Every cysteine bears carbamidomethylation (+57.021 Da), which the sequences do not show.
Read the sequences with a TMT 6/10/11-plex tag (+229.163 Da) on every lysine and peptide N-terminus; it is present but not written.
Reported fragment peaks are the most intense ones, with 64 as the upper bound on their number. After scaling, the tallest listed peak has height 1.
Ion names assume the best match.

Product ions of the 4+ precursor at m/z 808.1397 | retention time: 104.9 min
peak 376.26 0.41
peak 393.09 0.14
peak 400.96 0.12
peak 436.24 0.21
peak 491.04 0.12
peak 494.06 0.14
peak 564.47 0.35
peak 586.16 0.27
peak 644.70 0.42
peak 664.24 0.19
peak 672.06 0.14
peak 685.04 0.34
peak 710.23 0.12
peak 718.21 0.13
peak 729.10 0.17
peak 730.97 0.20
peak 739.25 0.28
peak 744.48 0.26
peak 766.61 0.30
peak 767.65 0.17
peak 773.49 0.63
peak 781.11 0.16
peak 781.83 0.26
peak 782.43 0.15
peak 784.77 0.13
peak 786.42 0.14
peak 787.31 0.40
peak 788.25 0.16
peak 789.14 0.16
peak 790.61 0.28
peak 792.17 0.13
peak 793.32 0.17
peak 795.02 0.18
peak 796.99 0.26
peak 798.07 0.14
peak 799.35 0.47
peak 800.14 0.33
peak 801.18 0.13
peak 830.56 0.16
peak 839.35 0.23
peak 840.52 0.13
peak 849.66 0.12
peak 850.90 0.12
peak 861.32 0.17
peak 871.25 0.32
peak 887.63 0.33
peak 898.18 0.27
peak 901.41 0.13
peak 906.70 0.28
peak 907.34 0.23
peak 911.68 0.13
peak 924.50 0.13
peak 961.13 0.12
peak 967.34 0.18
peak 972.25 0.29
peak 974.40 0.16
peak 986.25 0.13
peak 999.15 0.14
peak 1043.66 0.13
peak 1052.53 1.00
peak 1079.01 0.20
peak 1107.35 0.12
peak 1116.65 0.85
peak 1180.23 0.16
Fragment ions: [(887.63, "b13^2+"), (871.25, "b6"), (972.25, "y17^2+"), (898.18, "y7"), (586.16, "b3"), (393.09, "y3"), (494.06, "y4"), (849.66, "y15^2+")]
Proposed peptide: QVEVDAQQCMLEILDTAGTEQFTAM[Oxidation]R (0.98)
PTMs: oxidation on M25
Molecular formula: C132[13C]4H222N35[15N]O48S3
Intensity explained: 13%
Backbone bonds with an ion: 8 of 25
Residues the ladder does not order: Q1-E3, V4-A6, Q7-C9, M10-L11, E12-I13, L14-T19, E20-F22, A24-R26

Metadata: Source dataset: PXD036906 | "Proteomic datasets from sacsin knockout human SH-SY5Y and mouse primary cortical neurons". In terms of species, the sample is from Mus musculus. Digest: trypsin. The data were collected using CID fragmentation. MS2 resolution: low (0.5 m/z tolerance).